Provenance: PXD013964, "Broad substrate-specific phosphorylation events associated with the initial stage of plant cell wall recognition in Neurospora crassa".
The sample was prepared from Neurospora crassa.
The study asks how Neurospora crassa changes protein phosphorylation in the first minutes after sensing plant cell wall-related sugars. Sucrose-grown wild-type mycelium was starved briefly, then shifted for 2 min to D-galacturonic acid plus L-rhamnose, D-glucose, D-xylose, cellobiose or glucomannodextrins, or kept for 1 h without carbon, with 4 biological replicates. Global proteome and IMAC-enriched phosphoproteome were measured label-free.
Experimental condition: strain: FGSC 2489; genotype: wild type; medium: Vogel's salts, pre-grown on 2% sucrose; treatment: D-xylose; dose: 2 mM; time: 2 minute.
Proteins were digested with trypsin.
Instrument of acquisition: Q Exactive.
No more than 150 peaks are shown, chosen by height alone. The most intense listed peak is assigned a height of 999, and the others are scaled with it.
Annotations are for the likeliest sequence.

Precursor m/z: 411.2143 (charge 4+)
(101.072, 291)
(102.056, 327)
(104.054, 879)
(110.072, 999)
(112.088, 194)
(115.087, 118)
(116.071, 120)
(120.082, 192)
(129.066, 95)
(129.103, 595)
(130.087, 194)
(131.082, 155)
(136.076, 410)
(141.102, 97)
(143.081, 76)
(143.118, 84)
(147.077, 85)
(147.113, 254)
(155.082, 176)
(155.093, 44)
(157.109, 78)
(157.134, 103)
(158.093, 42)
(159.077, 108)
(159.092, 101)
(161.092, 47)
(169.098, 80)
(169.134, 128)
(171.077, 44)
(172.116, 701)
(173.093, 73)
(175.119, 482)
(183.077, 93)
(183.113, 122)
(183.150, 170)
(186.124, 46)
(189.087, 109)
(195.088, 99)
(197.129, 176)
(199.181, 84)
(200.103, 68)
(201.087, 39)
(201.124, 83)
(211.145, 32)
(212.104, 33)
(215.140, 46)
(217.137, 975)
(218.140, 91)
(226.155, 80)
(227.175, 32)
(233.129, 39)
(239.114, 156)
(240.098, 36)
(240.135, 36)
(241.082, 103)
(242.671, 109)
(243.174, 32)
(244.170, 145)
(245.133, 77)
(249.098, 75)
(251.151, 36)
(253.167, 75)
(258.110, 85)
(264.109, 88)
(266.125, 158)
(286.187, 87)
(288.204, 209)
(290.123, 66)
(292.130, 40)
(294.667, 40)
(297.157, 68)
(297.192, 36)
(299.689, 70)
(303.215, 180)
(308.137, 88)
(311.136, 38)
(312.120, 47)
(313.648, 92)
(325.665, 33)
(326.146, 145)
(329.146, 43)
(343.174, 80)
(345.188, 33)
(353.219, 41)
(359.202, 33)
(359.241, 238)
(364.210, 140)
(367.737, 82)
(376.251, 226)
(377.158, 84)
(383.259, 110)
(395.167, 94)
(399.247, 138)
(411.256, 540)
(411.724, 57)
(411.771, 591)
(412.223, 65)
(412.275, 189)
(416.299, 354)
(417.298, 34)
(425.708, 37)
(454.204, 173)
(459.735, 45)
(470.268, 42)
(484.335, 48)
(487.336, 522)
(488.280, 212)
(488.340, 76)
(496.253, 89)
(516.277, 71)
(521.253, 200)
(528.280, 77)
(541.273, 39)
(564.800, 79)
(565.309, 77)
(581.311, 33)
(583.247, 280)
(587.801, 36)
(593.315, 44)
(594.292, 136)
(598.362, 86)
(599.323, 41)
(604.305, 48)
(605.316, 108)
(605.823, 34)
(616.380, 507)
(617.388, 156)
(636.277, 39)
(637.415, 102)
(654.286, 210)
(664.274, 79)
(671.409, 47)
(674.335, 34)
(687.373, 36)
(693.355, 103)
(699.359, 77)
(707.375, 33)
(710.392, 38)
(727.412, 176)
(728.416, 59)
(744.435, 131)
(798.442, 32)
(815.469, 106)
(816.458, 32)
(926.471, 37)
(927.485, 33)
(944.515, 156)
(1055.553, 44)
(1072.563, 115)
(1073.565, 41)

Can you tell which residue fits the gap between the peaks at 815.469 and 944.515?
Spacing 129.046 -> glutamate (E), residue mass 129.043.

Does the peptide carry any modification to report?
No, none.

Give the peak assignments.
147.113 (y1), 303.215 (y2), 416.299 (y3), 487.336 (y4), 244.170 (y4 2+), 616.380 (y5), 744.435 (y6), 815.469 (y7), 944.515 (y8), 1072.563 (y9), 605.316 (y10 2+), 699.359 (y12 2+), 245.133 (b2), 129.103 (y1-H2O), 130.087 (y1-NH3), 286.187 (y2-NH3), 598.362 (y5-H2O), 299.689 (y5-H2O 2+), 727.412 (y6-NH3), 364.210 (y6-NH3 2+), 798.442 (y7-NH3), 1055.553 (y9-NH3), 528.280 (y9-NH3 2+), 217.137 (a2), 308.137 (internal-STH-H2O), 311.136 (internal-QEA-H2O), 326.146 (internal-STH), 329.146 (internal-QEA), 377.158 (internal-HQE-H2O), 395.167 (internal-HQE), 454.204 (internal-STHQ), 470.268 (internal-EALR), 101.072 (imm(Q)), 102.056 (imm(E)), 104.054 (imm(M)), 110.072 (imm(H)), 112.088 (imm(R-NH3)), 218.140 (a2 isotope), 488.340 (y4 isotope), 605.823 (y10 2+ isotope), 617.388 (y5 isotope), 728.416 (y6-NH3 isotope), 1073.565 (y9 isotope)

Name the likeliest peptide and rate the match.
MISTHQEAQEALRK, probability 0.99

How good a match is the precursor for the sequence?
With a calculated m/z of 411.2149, the error comes to -1.4 ppm.

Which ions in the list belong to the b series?
b2.

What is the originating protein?
ELK domain-containing protein (NCU04826, Q7S6K9), residues 1100 to 1113.

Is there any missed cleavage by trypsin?
1, on the C-terminal side of R13.